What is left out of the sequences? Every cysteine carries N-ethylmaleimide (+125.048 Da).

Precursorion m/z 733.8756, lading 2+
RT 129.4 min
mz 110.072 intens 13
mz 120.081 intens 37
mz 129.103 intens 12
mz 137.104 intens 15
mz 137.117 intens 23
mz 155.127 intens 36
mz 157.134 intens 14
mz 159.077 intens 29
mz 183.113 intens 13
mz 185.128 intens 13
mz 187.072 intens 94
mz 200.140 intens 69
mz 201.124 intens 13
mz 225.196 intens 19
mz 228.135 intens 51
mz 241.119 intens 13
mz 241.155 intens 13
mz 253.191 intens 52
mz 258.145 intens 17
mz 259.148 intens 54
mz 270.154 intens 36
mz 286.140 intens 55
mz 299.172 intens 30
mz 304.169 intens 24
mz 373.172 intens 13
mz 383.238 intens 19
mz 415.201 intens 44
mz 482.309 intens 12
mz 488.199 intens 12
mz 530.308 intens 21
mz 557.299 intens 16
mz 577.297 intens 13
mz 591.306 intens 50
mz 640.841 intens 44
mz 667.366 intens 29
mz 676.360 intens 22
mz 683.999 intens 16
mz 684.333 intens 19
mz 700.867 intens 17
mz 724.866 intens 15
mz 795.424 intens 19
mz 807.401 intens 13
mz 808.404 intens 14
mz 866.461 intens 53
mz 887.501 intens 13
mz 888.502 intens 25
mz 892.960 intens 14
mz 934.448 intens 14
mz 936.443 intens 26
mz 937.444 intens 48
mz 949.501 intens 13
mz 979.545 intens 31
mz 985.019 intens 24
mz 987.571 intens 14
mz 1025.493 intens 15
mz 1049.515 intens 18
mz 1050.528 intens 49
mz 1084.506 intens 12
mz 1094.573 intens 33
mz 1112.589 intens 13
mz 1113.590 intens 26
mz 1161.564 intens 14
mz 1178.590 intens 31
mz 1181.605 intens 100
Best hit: DAVSDLAQHFLDK[+8.0142] [0.99]
Modified residues: a heavy SILAC label on K13
Theoretical neutral mass: 1465.7293 Da
Precursor error: +5.0 ppm
Explained intensity: 51%
From protein: T-complex protein 1 subunit delta (CCT4, Q9VK69)
Position in protein: 301-313
Fragment assignments: 1181.61 [y10]; 187.07 [b2]; 286.14 [b3]; 866.46 [y7]; 591.31 [y10(2+)]; 937.44 [b9]; 640.84 [y11(2+)]; 120.08 [Imm-F]; 270.15 [y2]; 155.13 [y1]; 1094.57 [y9]; 979.55 [y8]; 159.08 [a2]; 667.37 [y5]; 137.12 [y1-18]; 676.36 [y12(2+)]; 530.31 [y4]; 795.42 [y6]; 383.24 [y3]; 258.15 [a3]; 724.87 [prec-18(2+)]; 157.13 [internal-LA-28]; 185.13 [internal-LA]; 373.17 [b4]; 110.07 [Imm-H]; 488.20 [b5]; 1084.51 [b10]

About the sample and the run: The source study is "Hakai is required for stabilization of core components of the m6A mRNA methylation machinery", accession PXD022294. The analysed material came from Drosophila melanogaster. Conditions of this sample: strain: S2R+; material: cells; silac mix: Hakai knockdown (heavy) vs lacZ control knockdown (light), forward. Proteolytic enzyme: trypsin. The peptide ions were fragmented by HCD; the mass spectrometer was Q Exactive Plus.